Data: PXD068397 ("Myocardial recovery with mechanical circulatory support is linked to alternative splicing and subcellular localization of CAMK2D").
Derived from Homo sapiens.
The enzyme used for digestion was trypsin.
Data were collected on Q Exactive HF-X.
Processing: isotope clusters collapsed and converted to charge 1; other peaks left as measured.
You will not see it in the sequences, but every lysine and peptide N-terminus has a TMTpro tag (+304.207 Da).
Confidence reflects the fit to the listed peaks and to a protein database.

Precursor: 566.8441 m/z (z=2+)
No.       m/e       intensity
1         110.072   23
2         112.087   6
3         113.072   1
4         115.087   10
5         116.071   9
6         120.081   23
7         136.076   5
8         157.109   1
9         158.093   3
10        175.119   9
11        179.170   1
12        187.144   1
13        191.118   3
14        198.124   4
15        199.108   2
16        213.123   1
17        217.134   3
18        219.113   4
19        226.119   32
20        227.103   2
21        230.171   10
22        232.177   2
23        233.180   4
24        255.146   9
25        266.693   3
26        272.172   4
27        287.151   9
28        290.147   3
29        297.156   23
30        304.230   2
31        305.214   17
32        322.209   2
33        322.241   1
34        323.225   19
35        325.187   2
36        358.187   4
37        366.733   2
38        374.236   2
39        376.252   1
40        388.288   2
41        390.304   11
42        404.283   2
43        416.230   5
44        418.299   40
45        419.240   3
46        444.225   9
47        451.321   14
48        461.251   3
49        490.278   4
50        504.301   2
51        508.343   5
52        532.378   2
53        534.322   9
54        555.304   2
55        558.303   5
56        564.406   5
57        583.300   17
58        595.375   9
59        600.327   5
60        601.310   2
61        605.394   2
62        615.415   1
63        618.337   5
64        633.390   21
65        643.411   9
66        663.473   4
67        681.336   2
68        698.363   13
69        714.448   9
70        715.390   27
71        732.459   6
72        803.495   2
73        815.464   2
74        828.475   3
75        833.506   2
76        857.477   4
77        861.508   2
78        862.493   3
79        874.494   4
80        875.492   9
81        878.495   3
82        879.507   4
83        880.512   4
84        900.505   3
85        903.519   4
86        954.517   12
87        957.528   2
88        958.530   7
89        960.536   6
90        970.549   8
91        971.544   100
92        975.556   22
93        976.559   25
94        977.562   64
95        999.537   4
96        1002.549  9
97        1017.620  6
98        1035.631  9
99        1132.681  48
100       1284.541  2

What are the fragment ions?
112.087 -> R-NH3 immonium, 116.071 -> y1, 120.081 -> F immonium, 255.146 -> y2-NH3, 272.172 -> y2, 305.214 -> whole tag, 390.304 -> a1, 418.299 -> b1, 419.240 -> y3, 490.278 -> y4, 601.310 -> y5-NH3, 615.415 -> a3, 618.337 -> y5, 643.411 -> b3, 698.363 -> y6-NH3, 714.448 -> b4, 715.390 -> y6, 1017.620 -> b6, 1132.681 -> precursor

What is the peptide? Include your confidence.
LPQAFRP
Reliability: confident, 99%

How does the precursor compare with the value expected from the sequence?
The deviation from the calculated m/z of 566.8435 is +1.0 ppm.

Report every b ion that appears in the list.
b1, b3, b4 and b6.

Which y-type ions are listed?
y1, y2, y3, y4, y5 and y6.